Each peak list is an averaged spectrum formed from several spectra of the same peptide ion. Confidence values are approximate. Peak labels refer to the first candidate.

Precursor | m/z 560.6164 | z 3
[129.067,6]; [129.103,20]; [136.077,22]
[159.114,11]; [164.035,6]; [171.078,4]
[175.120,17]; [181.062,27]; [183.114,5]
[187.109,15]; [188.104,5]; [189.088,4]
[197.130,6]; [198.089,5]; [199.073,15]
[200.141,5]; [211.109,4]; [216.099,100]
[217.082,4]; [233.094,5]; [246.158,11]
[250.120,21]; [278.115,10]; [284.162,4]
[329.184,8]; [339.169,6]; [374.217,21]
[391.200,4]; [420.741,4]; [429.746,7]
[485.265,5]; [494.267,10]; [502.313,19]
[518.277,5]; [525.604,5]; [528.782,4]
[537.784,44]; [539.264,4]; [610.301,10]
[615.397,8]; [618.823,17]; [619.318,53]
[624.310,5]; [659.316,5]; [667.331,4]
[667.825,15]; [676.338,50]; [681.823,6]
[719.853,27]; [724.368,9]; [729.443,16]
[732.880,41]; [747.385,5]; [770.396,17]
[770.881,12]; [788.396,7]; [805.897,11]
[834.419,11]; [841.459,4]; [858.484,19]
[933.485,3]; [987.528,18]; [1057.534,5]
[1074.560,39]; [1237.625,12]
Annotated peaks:
175.120  y_1 +R
246.158  y_2 +A
374.217  y_3 +Q
502.313  y_4 +K
615.397  y_5 +L
729.443  y_6 +N
858.484  y_7 +E
429.746  y_7^2
987.528  y_8 +E
494.267  y_8^2
1074.560  y_9 +S
537.784  y_9^2
1237.625  y_10 +Y
619.318  y_10^2
676.338  y_11^2 +N
732.880  y_12^2 +L
216.099  b_2 +SQ
329.184  b_3 +L
841.459  y_7-NH3
420.741  y_7-H2O^2
485.265  y_8-H2O^2
1057.534  y_9-NH3
528.782  y_9-H2O^2
667.331  y_11-H2O^2
667.825  y_11-NH3^2
724.368  y_12-NH3^2
788.396  y_13-NH3^2
198.089  b_2-H2O
199.073  b_2-NH3
188.104  a_2
189.088  internal SE-CO
217.082  internal SE
250.120  internal NY-CO
278.115  internal NY
391.200  internal LNY
136.077  Imm-Y
Plausible peptides:
* SQLNYSEENLKQAR (0.99)
Mods: none | Calculated mass: 1678.8275 Da | Bonds covered: 12 of 13 | Protein's organism: Escherichia coli | Residues the ladder does not order: S1-Q2

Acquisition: The material is from Escherichia coli. Fragmentation type: HCD.